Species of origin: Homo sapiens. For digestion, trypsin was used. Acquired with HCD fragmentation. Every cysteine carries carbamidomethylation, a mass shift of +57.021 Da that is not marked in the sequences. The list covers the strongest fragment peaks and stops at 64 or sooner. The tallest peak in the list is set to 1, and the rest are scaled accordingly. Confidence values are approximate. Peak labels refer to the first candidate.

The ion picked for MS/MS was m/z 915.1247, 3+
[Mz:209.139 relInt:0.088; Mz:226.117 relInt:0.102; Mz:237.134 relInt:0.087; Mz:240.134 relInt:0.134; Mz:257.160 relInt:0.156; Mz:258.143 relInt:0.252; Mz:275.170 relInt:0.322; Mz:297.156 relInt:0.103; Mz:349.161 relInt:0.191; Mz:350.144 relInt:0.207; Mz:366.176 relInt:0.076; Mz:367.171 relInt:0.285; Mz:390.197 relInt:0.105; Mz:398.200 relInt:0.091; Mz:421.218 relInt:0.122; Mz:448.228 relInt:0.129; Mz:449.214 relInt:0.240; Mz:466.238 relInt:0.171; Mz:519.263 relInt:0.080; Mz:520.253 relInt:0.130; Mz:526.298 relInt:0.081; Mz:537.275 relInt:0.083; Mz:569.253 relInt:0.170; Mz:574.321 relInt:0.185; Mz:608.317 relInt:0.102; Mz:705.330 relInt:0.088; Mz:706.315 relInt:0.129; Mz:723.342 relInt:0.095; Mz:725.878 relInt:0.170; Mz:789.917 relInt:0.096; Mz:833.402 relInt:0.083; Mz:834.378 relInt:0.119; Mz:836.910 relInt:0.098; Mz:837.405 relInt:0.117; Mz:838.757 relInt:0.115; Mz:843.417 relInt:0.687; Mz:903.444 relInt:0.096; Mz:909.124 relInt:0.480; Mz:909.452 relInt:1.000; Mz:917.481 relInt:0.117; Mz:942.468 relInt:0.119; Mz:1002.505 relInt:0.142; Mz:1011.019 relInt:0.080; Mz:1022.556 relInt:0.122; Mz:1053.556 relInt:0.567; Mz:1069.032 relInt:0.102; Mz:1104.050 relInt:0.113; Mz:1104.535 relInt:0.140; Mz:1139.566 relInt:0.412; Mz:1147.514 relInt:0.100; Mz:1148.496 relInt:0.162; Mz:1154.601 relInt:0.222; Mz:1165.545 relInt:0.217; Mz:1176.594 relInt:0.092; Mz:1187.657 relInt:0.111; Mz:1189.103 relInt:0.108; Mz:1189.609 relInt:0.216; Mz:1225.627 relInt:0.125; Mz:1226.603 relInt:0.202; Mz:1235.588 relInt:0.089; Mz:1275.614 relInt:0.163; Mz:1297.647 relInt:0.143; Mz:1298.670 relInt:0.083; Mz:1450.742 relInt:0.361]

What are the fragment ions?
275.170,y2
390.197,y3
574.321,y5
843.417,y8
1053.556,y10
1154.601,y11
1225.627,y12
1450.742,y14
725.878,y14^2
789.917,y15^2
1011.019,y19^2
1104.050,y21^2
1139.566,y22^2
1189.103,y23^2
838.757,y24^3
367.171,b3
466.238,b4
537.275,b5
608.317,b6
723.342,b7
257.160,y2-H2O
258.143,y2-NH3
1002.505,y19-NH3^2
349.161,b3-H2O
350.144,b3-NH3
448.228,b4-H2O
449.214,b4-NH3
519.263,b5-H2O
520.253,b5-NH3
705.330,b7-H2O
706.315,b7-NH3
834.378,b8-NH3
1147.514,b11-H2O
1148.496,b11-NH3
1275.614,b12-H2O
836.910,b16-H2O^2
837.405,b16-NH3^2
942.468,b18-NH3^2
1226.603,b24-NH3^2
909.124,prec-H2O^3
909.452,prec-NH3^3
209.139,int HV-CO
226.117,int PQ
237.134,int HV
297.156,int PQA
398.200,int PQAT
569.253,int PGDALD
1189.609,y23^2 isotope

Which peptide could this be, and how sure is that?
{"QTHVAADQGQEKPQATPLPGDALDQK": "99%"}